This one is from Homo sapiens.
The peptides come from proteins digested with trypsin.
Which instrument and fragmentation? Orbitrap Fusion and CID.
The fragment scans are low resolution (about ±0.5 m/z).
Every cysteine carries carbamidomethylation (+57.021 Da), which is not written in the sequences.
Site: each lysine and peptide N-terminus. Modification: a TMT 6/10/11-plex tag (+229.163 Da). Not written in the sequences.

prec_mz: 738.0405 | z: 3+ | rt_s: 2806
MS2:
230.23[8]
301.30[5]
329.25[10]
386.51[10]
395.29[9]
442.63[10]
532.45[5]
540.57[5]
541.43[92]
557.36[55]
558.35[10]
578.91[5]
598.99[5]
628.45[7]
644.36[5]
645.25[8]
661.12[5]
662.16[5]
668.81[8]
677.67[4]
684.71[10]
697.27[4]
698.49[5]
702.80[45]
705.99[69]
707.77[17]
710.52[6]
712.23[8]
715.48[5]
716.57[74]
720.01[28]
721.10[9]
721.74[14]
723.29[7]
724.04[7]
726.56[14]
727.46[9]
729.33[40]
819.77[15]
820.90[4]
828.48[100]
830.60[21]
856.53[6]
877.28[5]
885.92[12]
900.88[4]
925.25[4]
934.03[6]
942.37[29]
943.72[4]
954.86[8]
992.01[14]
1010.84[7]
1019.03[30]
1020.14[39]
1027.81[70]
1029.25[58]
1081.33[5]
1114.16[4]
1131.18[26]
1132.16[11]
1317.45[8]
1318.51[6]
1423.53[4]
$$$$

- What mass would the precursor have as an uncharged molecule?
  Result 2211.100 Da; calc: (m/z − 1.00728) × 3.

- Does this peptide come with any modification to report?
  No, none.

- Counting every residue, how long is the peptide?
  14 residues long.

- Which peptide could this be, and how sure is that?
  VLDANNCDYEQKER (high, 99%)

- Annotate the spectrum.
  395.29 = y_4++, 541.43 = y_6++, 598.99 = y_7++, 828.48 = y_11++, 885.92 = y_12++, 942.37 = y_13++, 329.25 = b_1+, 557.36 = b_3+, 628.45 = b_4+, 856.53 = b_6+, 1423.53 = b_10+, 954.86 = b_12++, 644.36 = y_3-NH3+, 301.30 = a_1+, 819.77 = y_11-H2O++ or y_11-NH3++, 558.35 = b_3+ isotope

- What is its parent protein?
  Serine/threonine-protein kinase MARK1 (MARK1, Q9P0L2), residues 724 to 737.

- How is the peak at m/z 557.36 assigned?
  m/z 557.36 corresponds to b_3+, i.e. the first 3 residues (VLD), charge 1+.

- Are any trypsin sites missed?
  The missed-cleavage count is 1, with no cut after K12.

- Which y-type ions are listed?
  y4, y6, y7, y11, y12 and y13.